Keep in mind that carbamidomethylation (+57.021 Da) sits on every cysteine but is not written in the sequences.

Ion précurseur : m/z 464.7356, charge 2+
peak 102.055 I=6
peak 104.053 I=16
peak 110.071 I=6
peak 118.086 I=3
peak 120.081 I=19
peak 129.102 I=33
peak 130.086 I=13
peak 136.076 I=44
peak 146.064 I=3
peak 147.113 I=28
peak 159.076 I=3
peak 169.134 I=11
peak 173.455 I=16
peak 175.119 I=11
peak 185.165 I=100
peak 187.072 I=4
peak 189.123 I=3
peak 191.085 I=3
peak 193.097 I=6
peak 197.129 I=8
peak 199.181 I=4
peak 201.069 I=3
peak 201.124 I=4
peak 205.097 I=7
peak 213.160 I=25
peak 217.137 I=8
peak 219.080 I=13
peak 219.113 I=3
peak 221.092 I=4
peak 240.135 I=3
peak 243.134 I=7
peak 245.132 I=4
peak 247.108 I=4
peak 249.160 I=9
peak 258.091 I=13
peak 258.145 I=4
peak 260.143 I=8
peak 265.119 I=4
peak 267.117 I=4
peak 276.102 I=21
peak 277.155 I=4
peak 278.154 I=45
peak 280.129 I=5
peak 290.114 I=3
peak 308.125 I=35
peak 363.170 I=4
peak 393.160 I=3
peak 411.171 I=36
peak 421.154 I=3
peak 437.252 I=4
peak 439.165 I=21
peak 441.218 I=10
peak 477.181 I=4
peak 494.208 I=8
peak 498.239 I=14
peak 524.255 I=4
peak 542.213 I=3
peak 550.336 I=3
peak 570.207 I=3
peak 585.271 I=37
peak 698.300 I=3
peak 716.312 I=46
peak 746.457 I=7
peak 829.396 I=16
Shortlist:
#1 VLMSGYMK (prob. 99%)
Modifications: none
Chemical formula: C41H69N9O11S2
Calculated monoisotopic mass: 927.4558 Da
Error: +0.9 ppm
Share of listed intensity explained: 71%
Backbone bonds with an ion: 7 of 7
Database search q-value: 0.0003
Protein: MORN repeat protein (HMPREF0397_0885, D5RCF0)
Residues: 112-119
Annotated peaks:
104.053  imm M
129.102  y1-H2O
130.086  y1-NH3
136.076  imm Y
147.113  y1
185.165  a2
191.085  internal-MS-CO
193.097  internal-GY-CO
201.069  internal-MS-H2O
213.160  b2
217.137  internal-LM-CO
219.080  internal-MS
221.092  internal-GY
245.132  internal-LM
258.091  internal-MSG-H2O
260.143  y2-H2O
276.102  internal-MSG
278.154  y2
290.114  internal-SGY-H2O
308.125  internal-SGY
439.165  internal-MSGY
441.218  y3
498.239  y4
585.271  y5
698.300  y6-H2O
716.312  y6
829.396  y7

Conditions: The sample was obtained from Fusobacterium nucleatum subsp. nucleatum ATCC 23726. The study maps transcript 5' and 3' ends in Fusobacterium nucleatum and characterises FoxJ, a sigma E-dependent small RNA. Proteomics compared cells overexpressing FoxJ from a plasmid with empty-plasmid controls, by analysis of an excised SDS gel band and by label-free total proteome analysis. Recorded for this sample: strain: ATCC 23726; material: cells; genome: NZ_CP028109.1. Protein cleavage by trypsin. The instrument was Orbitrap Fusion, and the fragmentation method was HCD.